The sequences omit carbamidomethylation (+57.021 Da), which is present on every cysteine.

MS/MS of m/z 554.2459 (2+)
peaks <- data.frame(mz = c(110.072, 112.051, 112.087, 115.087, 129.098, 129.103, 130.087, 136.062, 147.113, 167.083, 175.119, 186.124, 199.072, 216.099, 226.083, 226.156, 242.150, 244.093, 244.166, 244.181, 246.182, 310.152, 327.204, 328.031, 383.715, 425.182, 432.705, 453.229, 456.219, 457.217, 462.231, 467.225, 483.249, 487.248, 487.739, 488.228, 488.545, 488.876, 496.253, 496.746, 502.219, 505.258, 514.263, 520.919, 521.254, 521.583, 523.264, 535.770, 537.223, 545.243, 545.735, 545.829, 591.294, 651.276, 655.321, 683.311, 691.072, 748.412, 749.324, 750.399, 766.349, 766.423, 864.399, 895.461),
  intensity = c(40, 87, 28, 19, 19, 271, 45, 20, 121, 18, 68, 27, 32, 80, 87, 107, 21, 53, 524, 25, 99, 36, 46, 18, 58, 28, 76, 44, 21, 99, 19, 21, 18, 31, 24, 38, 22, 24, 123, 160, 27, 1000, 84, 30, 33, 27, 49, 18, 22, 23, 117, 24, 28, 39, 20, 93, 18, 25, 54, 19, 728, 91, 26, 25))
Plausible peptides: {"NEGRPET[Phospho]PK": "99%"}
Chemical formula: C42H71N14O19P
Calculated mass: 1106.4758 Da
Bond coverage: 5 of 8
Neutral mass: 1106.477 Da
Order not shown by the fragments: N1-E2, G3-R4, P5-E6
Peak identities: 112.087: immonium R-NH3, 129.103: y1-H2O, 130.087: y1-NH3, 147.113: y1, 216.099: a2, 226.083: b2-H2O, 226.156: y2-H2O, 244.093: b2, 244.166: y2, 327.204: y3-H3PO4, 383.715: y7-H3PO4(2+), 425.182: y3, 432.705: y7(2+), 457.217: b4, 505.258: precursor-H3PO4(2+), 545.243: precursor-H2O(2+), 545.735: precursor-NH3(2+), 651.276: y5, 655.321: a6, 683.311: b6, 766.349: b7-H3PO4, 766.423: y7-H3PO4, 864.399: y7, 895.461: y8-H3PO4

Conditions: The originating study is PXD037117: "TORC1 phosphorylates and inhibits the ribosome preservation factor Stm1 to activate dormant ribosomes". The study covers Saccharomyces cerevisiae and Homo sapiens. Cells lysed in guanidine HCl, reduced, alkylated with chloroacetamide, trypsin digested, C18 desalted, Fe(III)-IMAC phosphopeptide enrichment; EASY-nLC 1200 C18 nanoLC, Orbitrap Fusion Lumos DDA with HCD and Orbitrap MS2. The sample: extract: phosphopeptides (Fe(III)-IMAC enrichment). Spectra from Orbitrap Fusion Lumos.